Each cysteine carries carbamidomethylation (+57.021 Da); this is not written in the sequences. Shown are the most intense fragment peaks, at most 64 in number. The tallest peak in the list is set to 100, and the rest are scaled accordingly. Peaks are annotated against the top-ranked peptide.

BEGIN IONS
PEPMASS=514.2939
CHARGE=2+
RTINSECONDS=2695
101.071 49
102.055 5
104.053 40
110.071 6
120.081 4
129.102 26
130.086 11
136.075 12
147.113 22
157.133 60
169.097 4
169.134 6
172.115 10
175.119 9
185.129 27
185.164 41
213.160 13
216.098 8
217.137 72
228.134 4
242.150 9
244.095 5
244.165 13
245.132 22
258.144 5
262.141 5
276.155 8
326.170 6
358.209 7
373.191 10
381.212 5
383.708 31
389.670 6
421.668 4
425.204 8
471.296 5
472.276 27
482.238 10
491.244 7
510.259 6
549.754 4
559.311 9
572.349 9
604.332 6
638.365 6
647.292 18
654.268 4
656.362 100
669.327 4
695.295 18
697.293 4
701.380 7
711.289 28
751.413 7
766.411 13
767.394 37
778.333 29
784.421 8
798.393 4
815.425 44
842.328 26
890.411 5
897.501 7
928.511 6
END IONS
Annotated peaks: y1 = 147.113 | y2 = 244.165 | y3 = 358.209 | y4 = 471.296 | y6 = 701.380 | y7 = 815.425 | y8 = 928.511 | b2 = 213.160 | b7 = 784.421 | y1-H2O = 129.102 | y1-NH3 = 130.086 | y7-NH3 = 798.393 | b7-H2O = 766.411 | b7-NH3 = 767.394 | a2 = 185.164 | Imm-E = 102.055
Candidates, best first:
1. VLNETLNPK (confidence 0.99)
Mods: none
Molecular formula: C45H78N12O15
Monoisotopic mass: 1026.5710 Da
Probably co-isolated: MLQPSPVEK, 2+, precursor 514.78. Ions: b2 = 245.132 | y2 = 276.155 | b3 = 373.191 | y4 = 472.276 | y5 = 559.311 | y6 = 656.362 | y8 = 897.501

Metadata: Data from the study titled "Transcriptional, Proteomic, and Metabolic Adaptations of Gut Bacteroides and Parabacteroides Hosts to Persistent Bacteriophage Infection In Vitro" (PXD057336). Cleavage enzyme: trypsin. Acquisition details: instrument Orbitrap Exploris 480, fragmentation HCD.